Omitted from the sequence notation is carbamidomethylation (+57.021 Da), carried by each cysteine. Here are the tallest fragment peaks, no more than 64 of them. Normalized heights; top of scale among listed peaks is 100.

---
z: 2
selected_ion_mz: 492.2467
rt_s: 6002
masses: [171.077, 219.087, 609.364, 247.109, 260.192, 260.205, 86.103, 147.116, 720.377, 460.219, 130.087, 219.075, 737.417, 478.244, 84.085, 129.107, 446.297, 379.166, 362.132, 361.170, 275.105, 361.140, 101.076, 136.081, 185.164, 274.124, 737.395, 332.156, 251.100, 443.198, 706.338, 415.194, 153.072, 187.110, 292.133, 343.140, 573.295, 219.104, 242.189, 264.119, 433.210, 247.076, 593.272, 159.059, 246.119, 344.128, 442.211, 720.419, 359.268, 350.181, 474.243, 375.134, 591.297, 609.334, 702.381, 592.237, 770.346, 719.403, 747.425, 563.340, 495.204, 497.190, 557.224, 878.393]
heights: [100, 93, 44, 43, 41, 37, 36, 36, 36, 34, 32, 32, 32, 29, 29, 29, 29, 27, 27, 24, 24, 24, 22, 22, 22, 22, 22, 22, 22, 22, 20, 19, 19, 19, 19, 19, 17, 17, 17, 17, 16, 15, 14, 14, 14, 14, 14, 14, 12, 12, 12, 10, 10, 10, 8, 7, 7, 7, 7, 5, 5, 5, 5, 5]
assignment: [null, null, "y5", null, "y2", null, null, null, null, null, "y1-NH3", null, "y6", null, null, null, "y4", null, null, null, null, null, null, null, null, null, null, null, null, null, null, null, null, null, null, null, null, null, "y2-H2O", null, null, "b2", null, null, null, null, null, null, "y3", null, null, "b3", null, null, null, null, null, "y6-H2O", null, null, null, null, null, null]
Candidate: DMQYSVLK
Posterior probability: 0.99
Share of listed intensity explained: 17%
Backbone bonds with an ion: 5 of 7
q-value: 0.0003
Organism: Helicobacter pylori
Measured neutral mass: 982.479 Da

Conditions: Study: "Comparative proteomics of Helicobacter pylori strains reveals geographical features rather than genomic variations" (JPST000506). The sample: organism: Helicobacter pylori. The digestion used trypsin.